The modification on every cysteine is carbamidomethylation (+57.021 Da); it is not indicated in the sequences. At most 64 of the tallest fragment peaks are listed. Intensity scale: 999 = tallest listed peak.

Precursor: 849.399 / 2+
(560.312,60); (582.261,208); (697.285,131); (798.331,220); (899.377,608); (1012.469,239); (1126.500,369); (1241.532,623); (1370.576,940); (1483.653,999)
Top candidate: TILEDNLTTDYDER
Assignment confidence: 0.99
Bonds covered: 9 of 13
Assigned peaks: 582.261 is y4, 697.285 is y5, 798.331 is y6, 899.377 is y7, 1012.469 is y8, 1126.500 is y9, 1241.532 is y10, 1370.576 is y11, 1483.653 is y12

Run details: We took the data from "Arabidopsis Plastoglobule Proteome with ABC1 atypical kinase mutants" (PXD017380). The material is from Arabidopsis thaliana. Recorded for this sample: strain: Col-0; time: 2.5 weeks growth; medium: soil, 16 hour photoperiod. The proteins were cleaved with trypsin. The measurements were made on Q Exactive.